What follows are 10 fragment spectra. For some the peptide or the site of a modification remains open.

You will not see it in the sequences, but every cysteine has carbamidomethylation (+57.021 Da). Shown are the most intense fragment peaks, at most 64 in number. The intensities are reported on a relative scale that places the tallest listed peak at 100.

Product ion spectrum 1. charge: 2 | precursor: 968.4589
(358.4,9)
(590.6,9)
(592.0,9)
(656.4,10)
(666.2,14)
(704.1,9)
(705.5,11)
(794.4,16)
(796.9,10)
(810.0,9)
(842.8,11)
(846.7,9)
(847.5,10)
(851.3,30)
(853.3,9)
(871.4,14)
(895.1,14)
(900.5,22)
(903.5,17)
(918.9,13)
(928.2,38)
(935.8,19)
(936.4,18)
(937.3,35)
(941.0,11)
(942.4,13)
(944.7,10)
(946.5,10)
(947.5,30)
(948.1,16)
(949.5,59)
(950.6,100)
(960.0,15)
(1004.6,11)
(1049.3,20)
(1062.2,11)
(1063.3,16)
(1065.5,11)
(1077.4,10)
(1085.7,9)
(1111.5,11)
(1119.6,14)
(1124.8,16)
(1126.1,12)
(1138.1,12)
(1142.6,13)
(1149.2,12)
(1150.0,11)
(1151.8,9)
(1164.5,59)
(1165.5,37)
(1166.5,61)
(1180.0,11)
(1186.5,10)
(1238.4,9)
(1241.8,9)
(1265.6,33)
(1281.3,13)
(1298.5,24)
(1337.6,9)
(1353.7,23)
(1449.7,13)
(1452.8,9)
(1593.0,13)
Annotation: {"y7+": 794.4, "y8+ +G": 851.3, "y10+ +TL": 1065.5, "y11+ +T": 1166.5, "y12+ +V": 1265.6, "y14+ +LA": 1449.7, "b9+": 871.4, "b12+ +TLG": 1142.6}
Candidates:
  GETQALAVTTLGGDDM[Oxidation]GQR (prob. 90%)

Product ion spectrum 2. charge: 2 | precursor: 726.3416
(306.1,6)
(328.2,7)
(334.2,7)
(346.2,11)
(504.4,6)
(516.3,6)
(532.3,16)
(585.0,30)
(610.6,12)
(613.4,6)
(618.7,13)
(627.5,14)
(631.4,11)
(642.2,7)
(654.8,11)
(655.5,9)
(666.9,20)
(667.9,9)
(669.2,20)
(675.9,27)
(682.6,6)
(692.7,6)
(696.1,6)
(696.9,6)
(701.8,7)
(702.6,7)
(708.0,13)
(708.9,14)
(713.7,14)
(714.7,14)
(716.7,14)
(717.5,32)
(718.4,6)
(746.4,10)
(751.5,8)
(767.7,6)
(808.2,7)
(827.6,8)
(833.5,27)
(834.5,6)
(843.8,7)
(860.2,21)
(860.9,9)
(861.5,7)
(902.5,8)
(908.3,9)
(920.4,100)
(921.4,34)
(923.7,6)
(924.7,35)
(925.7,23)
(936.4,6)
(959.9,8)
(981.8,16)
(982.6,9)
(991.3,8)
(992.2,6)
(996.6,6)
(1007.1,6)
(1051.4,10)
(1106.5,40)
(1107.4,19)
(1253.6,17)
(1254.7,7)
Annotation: {"y4+": 516.3, "y5+ +D": 631.4, "y6+ +D": 746.4, "y7+ +S": 833.5, "y8+ +S": 920.4, "y9+ +W": 1106.5, "y10+ +F": 1253.6, "y10++": 627.5, "y11++ +P": 675.9, "b3+ +TPF": 346.2, "b4+ +W": 532.3, "b8+": 936.4, "b9+ +D": 1051.4, "y5-H2O+": 613.4, "y8-H2O+": 902.5, "b3-H2O+": 328.2, "a4+": 504.4, "p-H2O++": 717.5, "y7+ iso1": 834.5, "y8+ iso1": 921.4, "y9+ iso1": 1107.4, "y10+ iso1": 1254.7}
Candidates:
  TPFWSSDDDLLR (prob. 99%)

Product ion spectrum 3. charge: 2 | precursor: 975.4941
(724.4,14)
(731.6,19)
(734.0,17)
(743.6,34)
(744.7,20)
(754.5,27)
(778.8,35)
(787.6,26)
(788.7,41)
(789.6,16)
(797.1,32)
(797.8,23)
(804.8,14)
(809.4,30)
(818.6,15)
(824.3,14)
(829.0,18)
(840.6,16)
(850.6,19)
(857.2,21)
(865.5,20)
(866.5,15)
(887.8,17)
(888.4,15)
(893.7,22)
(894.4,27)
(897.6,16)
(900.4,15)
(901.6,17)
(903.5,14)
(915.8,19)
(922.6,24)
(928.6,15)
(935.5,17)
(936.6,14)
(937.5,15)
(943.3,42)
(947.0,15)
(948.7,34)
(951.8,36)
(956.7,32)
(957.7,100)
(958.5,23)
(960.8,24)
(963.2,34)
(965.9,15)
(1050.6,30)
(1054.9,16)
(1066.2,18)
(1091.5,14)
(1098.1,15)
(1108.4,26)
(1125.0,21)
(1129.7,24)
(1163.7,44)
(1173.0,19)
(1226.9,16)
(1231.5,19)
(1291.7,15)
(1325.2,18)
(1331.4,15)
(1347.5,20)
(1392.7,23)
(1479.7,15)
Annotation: {"y8+": 922.6, "y9+ +Q": 1050.6, "y10+ +L": 1163.7, "y11+ +Q": 1291.7, "y12+ +T": 1392.7, "y13+ +S": 1479.7, "y14++ +L": 797.1, "b7+": 787.6, "b8+ +L": 900.4, "b10+ +QT": 1129.7}
Candidates:
  IEDLSTQLQTQAAEQFK (prob. 99%)

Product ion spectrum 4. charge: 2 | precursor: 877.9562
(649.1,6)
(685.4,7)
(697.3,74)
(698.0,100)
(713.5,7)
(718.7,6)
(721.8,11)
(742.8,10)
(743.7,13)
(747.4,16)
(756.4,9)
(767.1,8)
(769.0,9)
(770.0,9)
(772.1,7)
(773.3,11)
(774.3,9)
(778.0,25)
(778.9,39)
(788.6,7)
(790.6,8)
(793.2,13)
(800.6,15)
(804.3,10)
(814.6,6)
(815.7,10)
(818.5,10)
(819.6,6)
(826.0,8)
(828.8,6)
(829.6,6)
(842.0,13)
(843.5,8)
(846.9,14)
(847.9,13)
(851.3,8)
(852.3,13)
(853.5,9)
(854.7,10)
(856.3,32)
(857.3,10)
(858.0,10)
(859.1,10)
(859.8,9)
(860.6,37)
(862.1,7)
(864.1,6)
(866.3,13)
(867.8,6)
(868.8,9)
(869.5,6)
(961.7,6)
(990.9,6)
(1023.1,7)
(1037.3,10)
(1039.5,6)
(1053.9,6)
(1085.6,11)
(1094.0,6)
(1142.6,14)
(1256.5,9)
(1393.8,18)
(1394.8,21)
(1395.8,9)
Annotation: {"y8+": 860.6, "y12++": 649.1, "y13+ +P": 1393.8, "y13++": 697.3, "y8-NH3+": 843.5, "y10-NH3+": 1085.6}
Candidates:
  DM[Oxidation]VPPPLEAPIEFVGK (prob. 60%)
  something unlisted (prob. 40%)

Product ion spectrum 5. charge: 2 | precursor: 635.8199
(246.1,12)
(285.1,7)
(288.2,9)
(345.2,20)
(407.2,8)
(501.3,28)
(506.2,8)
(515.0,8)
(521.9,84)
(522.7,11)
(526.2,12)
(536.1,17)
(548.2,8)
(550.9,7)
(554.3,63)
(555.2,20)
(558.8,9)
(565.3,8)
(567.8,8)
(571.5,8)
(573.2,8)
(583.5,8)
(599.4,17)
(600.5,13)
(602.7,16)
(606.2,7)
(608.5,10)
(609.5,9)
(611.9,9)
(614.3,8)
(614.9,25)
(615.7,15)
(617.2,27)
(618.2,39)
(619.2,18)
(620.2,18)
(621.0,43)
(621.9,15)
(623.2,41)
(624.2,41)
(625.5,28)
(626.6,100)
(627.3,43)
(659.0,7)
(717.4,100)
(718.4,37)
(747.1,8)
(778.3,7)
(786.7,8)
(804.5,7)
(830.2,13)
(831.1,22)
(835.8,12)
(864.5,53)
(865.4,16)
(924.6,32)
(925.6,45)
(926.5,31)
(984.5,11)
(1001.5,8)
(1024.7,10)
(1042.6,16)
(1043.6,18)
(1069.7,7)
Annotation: {"y2+ +LR": 288.2, "y3+ +G": 345.2, "y5+ +FQ": 620.2, "y6+ +P": 717.4, "y7+ +F": 864.5, "y8+ +H": 1001.5, "y8++": 501.3, "y9++ +D": 558.8, "b4+": 407.2, "b5+ +F": 554.3, "b5-H2O+": 536.1, "p-H2O++": 626.6, "b5+ iso1": 555.2, "y6+ iso1": 718.4, "y7+ iso1": 865.4}
Candidates:
  GPDHFPFQGLR (prob. 99%)

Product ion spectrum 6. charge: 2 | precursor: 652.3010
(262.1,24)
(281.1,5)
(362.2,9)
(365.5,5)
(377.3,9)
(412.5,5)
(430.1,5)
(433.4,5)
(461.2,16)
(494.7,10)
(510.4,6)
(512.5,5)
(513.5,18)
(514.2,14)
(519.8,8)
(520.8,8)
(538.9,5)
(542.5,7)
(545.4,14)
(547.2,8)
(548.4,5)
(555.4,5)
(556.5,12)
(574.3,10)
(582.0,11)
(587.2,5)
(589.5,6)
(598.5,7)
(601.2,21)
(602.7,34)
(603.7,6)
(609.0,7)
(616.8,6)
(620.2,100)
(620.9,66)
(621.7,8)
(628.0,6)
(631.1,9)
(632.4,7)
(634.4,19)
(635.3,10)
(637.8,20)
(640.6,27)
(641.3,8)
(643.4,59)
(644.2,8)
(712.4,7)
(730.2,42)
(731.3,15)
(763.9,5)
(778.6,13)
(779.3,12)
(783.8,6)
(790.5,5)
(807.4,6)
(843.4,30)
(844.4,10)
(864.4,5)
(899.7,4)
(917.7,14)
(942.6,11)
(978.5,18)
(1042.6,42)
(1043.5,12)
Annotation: {"y2+ +SR": 262.1, "y3+ +D": 377.3, "y4+ +H": 514.2, "y5+ +S": 601.2, "y6+ +E": 730.2, "y7+ +I": 843.4, "y8+ +V": 942.6, "y9++ +M[Oxidation]": 545.4, "y10++ +D": 602.7, "b3+ +VDM[Oxidation]": 362.2, "b4+ +V": 461.2, "b5+ +I": 574.3, "b7+ +ES": 790.5, "b9+ +HD": 1042.6, "y6-H2O+": 712.4, "p-H2O++": 643.4, "y6+ iso1": 731.3, "y7+ iso1": 844.4, "b9+ iso1": 1043.5}
Candidates:
  VDM[Oxidation]VIESHDSR (prob. 99%)

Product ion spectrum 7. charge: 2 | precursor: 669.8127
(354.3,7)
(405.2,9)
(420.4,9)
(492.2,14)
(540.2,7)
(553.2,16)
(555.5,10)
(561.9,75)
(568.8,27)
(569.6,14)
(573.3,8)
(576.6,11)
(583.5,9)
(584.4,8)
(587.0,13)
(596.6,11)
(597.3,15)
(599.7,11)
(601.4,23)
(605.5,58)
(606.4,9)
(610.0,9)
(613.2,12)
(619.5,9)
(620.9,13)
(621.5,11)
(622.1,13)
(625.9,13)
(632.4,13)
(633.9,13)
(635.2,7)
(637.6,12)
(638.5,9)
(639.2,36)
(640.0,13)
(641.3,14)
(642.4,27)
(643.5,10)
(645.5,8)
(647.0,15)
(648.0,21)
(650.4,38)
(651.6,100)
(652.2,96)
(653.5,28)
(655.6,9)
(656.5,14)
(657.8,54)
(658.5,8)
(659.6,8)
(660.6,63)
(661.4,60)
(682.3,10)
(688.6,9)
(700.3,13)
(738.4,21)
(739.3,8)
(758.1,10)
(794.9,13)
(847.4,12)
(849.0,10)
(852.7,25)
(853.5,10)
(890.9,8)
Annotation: {"y4+": 405.2, "y5+ +S": 492.2, "y6+ +F": 639.2, "y7+ +V": 738.4, "y11++": 561.9, "y12++ +S": 605.5, "b6+": 601.4, "b7+ +V": 700.3, "b8+ +F": 847.4, "b7-H2O+": 682.3, "p-H2O++": 660.6, "y7+ iso1": 739.3}
Candidates:
  [Acetyl]-SSPTGEVFSNGSK (prob. 99%)

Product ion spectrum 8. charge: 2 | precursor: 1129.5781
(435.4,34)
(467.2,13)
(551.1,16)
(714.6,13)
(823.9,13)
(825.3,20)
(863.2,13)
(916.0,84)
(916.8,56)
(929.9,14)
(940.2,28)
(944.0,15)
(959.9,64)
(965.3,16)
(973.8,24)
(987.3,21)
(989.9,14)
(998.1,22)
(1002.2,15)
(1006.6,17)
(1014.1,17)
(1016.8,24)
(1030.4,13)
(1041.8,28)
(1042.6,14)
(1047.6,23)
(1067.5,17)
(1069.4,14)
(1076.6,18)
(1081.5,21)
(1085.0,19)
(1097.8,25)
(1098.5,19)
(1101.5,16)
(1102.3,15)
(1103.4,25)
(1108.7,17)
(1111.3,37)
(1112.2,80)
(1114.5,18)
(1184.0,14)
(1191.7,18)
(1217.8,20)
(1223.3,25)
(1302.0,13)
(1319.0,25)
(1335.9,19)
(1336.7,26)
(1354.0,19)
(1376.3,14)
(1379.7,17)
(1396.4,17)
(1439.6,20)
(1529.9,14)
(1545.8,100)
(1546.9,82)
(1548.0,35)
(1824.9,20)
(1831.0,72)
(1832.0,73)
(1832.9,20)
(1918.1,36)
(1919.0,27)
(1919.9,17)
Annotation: {"y3+ +PYR": 435.4, "y10+": 1335.9, "y12+ +PL": 1545.8, "y15+ +PST": 1831.0, "y15++": 916.0, "y16+ +S": 1918.1, "y16++": 959.9, "b11+": 1217.8, "y12+ iso1": 1546.9, "y15+ iso1": 1832.0, "y16+ iso1": 1919.0}
Candidates:
  NLLSPSTPLFFNTLYDPYR (prob. 90%)

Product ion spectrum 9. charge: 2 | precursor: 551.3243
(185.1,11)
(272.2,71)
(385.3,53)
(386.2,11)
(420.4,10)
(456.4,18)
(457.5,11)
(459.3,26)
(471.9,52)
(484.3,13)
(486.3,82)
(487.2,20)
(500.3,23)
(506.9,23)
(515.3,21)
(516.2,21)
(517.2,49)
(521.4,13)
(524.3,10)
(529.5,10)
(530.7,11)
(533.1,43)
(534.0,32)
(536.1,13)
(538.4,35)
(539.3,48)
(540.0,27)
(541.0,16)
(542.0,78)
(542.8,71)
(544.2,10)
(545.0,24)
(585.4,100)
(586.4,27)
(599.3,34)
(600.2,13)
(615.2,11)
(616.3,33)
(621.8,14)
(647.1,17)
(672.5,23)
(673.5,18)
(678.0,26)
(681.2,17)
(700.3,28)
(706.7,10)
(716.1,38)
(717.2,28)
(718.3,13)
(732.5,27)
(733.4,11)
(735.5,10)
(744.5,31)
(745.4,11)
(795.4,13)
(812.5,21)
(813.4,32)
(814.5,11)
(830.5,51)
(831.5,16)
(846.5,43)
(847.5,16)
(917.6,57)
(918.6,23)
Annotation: {"y2+ +PR": 272.2, "y3+ +L": 385.3, "y4+ +T": 486.3, "y5+ +V": 585.4, "y6+ +F": 732.5, "y7+ +N": 846.5, "y8+ +A": 917.6, "y8++": 459.3, "b2+ +AL": 185.1, "b5+ +ANF": 517.2, "b6+ +V": 616.3, "b8+ +TL": 830.5, "b5-NH3+": 500.3, "b7-NH3+": 700.3, "b8-H2O+": 812.5, "p-H2O++": 542.0, "y3+ iso1": 386.2, "y4+ iso1": 487.2, "y5+ iso1": 586.4, "y6+ iso1": 733.4, "b8+ iso1": 831.5, "y7+ iso1": 847.5, "y8+ iso1": 918.6}
Candidates:
  ALANFVTLPR (prob. 99%)

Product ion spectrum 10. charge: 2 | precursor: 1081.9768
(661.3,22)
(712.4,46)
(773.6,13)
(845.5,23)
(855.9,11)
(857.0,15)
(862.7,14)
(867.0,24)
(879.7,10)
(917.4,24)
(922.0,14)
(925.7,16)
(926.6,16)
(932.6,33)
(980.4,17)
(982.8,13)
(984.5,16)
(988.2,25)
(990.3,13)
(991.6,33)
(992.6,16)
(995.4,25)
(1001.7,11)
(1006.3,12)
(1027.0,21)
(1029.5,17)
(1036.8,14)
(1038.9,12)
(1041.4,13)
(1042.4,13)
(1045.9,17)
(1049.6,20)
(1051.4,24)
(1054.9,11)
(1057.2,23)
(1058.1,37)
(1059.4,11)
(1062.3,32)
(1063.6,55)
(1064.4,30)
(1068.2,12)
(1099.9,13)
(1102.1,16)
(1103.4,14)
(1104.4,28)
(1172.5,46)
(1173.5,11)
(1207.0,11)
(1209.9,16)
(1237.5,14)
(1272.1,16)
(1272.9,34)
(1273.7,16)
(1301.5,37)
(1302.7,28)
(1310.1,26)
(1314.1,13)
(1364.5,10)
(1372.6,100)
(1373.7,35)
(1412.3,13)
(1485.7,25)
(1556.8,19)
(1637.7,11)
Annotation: {"y6+": 712.4, "y8+ +TI": 926.6, "y9+ +D": 1041.4, "y10+ +M": 1172.5, "y11+ +E": 1301.5, "y12+ +A": 1372.6, "y13+ +I": 1485.7, "y14+ +A": 1556.8, "b9+": 991.6, "b11+ +MD": 1237.5, "b15+": 1637.7, "b6-NH3+": 661.3, "b8-NH3+": 845.5, "b10-H2O+": 1104.4, "b9+ iso1": 992.6, "y10+ iso1": 1173.5, "y11+ iso1": 1302.7, "y12+ iso1": 1373.7}
Candidates:
  QSFDEAIAEMDTIGEESYK (prob. 99%)

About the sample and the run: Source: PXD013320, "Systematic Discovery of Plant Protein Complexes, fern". The sample was prepared from Ceratopteris richardii. For digestion, trypsin was used. Data acquired on Orbitrap Fusion. Expect fragment mass errors of up to 0.5 m/z.